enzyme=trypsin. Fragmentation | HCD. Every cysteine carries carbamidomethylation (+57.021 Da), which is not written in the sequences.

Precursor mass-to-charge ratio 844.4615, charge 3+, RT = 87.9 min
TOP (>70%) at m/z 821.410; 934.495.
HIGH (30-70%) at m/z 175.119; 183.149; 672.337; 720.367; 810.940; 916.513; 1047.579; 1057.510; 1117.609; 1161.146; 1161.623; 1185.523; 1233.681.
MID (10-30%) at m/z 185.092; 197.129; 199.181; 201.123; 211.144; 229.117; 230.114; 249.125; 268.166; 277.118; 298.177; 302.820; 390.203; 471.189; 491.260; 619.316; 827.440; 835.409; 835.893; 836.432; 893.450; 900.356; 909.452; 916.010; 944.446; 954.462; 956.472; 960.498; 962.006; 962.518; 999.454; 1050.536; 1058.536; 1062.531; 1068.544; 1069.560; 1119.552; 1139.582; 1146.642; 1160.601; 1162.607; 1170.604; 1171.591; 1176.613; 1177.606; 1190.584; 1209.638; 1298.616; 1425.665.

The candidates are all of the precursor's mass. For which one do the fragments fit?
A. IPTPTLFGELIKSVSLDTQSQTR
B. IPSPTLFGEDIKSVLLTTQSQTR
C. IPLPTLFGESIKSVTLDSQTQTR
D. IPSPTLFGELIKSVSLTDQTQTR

IPSPTLFGEDIKSVLLTTQSQTR, option B. Matched b and y ions stand at 6 for A, 16 for B, 4 for C and 6 for D.

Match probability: 99%
Peak annotations: 175.119 [y1+], 491.260 [y4+], 619.316 [y5+], 720.367 [y6+], 821.410 [y7+], 934.495 [y8+], 1047.579 [y9+], 1146.642 [y10+], 1233.681 [y11+], 962.006 [y17++], 1117.609 [y20++], 1209.638 [y22++], 211.144 [b2+], 298.177 [b3+], 1057.510 [b10+], 1170.604 [b11+], 183.149 [a2+]